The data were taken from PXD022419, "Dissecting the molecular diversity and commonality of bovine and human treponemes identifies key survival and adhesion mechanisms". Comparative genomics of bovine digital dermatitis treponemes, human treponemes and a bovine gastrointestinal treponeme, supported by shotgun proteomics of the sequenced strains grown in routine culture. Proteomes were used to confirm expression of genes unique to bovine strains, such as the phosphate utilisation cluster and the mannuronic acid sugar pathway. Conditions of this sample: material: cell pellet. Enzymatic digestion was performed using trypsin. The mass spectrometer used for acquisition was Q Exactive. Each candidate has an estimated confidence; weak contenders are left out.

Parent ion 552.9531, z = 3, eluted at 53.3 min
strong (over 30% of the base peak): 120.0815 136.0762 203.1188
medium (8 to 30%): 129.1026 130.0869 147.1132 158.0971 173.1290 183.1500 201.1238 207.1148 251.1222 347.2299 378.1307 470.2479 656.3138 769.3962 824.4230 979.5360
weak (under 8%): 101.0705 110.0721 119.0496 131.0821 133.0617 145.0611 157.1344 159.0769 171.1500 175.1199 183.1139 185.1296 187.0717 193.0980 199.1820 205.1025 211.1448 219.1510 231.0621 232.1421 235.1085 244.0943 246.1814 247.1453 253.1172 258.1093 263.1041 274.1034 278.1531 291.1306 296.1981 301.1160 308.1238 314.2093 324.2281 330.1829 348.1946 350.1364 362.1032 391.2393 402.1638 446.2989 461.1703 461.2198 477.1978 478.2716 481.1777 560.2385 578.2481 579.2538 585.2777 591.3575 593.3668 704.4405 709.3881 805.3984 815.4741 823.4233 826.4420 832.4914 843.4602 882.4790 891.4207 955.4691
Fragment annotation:
175.1199	y1
232.1421	y2
470.2479	y4
585.2777	y5
656.3138	y6
769.3962	y7
882.4790	y8
979.5360	y9
145.0611	b2
308.1238	b3
258.1093	internal ADA
324.2281	internal LPL
350.1364	internal YAD
110.0721	immonium H
136.0762	immonium Y
Candidate: SGYADALPLLADTHGR (0.99)
Mods: none
Precursor mass error: +6.5 ppm
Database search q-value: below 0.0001
Order not shown by the fragments: S1-G2, A4-L7, T13-H14
Apparently also in the isolation window: TGDQILSLMK (2+, m/z 553.30): y1 147.1132, b2 159.0769, b3 274.1034, y2 278.1531, y3 391.2393, b4 402.1638, y4 478.2716, y5 591.3575, y6 704.4405